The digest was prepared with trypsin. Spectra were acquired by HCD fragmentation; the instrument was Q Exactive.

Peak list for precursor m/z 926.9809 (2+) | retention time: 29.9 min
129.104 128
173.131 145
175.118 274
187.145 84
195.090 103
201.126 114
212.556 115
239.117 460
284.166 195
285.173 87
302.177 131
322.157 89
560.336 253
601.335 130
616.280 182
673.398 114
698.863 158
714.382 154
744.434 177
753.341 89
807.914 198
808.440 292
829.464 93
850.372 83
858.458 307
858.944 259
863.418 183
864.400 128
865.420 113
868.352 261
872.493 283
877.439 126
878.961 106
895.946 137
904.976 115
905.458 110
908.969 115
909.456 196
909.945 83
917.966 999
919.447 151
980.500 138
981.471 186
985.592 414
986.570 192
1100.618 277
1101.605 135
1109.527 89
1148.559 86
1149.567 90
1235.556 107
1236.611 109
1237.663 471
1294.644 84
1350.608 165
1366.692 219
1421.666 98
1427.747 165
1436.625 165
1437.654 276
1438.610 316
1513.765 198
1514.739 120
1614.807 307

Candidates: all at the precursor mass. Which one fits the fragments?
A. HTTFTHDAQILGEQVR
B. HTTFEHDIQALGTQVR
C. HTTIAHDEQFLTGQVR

The answer is HTTFEHDIQALGTQVR, option B. Count the b and y ions that match: 6 for A, 15 for B and 6 for C.

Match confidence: near certain
Peak annotations: 175.12 = y1, 673.40 = y6, 744.43 = y7, 872.49 = y8, 985.59 = y9, 1100.62 = y10, 1237.66 = y11, 1366.69 = y12, 1513.77 = y13, 1614.81 = y14, 807.91 = y14++, 239.12 = b2, 616.28 = b5, 753.34 = b6, 868.35 = b7, 322.16 = b3-H2O, 917.97 = precursor-H2O++